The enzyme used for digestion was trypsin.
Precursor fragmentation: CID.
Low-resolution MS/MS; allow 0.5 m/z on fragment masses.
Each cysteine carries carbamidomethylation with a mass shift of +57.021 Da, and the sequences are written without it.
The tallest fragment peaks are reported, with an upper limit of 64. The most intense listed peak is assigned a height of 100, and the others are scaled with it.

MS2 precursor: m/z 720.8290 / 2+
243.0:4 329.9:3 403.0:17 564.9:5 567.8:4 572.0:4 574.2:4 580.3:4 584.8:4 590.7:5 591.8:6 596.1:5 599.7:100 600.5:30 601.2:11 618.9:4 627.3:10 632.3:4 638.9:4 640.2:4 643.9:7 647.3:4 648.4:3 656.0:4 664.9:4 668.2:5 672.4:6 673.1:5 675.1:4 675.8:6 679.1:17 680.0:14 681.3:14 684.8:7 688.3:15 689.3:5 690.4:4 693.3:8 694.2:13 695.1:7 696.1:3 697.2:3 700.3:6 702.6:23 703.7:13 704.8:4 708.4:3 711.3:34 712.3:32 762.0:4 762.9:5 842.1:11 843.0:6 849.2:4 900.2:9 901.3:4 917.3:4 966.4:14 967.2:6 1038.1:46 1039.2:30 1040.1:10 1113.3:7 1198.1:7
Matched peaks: 679.1 is y5, 842.1 is y6 +Y, 1038.1 is y8 +PV, 599.7 is y9^2 +C, 243.0 is b2 +IE, 403.0 is b3 +C, 762.0 is b6 +PVY, 843.0 is y6 M+1, 1039.2 is y8 M+1
Leading candidate: IECPVYDM(+15.99)IER (prob. 75%); something unlisted (prob. 25%)